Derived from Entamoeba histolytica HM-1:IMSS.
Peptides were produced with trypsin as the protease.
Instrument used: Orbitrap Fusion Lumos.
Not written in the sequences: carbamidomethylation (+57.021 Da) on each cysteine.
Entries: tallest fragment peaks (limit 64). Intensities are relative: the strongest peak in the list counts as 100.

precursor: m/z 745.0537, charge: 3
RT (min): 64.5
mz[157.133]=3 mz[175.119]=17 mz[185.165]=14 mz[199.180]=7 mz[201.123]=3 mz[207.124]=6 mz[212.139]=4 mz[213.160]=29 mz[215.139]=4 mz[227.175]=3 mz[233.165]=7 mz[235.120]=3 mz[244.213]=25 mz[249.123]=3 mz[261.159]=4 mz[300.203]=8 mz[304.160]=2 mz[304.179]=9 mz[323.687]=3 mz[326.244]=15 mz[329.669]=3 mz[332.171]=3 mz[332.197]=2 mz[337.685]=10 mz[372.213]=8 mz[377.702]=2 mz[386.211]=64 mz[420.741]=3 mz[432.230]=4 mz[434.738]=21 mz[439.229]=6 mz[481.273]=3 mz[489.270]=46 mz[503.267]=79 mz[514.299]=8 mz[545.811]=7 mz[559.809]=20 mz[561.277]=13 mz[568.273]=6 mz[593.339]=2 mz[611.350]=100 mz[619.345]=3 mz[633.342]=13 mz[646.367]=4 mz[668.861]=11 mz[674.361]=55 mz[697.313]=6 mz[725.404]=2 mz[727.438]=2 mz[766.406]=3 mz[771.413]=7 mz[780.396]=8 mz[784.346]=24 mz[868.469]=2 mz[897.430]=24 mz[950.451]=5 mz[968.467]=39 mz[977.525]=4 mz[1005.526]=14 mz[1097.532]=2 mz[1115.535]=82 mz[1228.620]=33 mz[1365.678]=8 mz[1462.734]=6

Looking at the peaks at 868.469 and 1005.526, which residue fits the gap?
Between the peaks lies a gap of 137.057, matching histidine (H), for which the residue mass is 137.059.

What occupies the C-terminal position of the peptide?
It is arginine (R).

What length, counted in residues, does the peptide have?
18 amino acid residues.

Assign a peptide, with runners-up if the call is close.
1. FRQELPPHIFALSEETYR 99%

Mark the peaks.
175.119: y1, 201.123: internal LS, 207.124: internal PH-CO, 233.165: internal IF-CO, 235.120: internal PH, 261.159: internal IF, 304.179: b2, 332.171: internal PPH, 332.197: internal IFA, 337.685: b5²⁺, 377.702: b6-NH3²⁺, 386.211: b6²⁺, 432.230: b3, 434.738: b7²⁺, 439.229: y3, 503.267: b8²⁺, 559.809: b9²⁺, 561.277: b4, 568.273: y4, 633.342: b10²⁺, 646.367: a5, 668.861: b11²⁺, 674.361: b5, 697.313: y5, 725.404: b12²⁺, 771.413: b6, 780.396: y13²⁺, 784.346: y6, 868.469: b7, 897.430: y7, 950.451: y8-H2O, 968.467: y8, 977.525: a8, 1005.526: b8, 1097.532: y9-H2O, 1115.535: y9, 1228.620: y10, 1365.678: y11, 1462.734: y12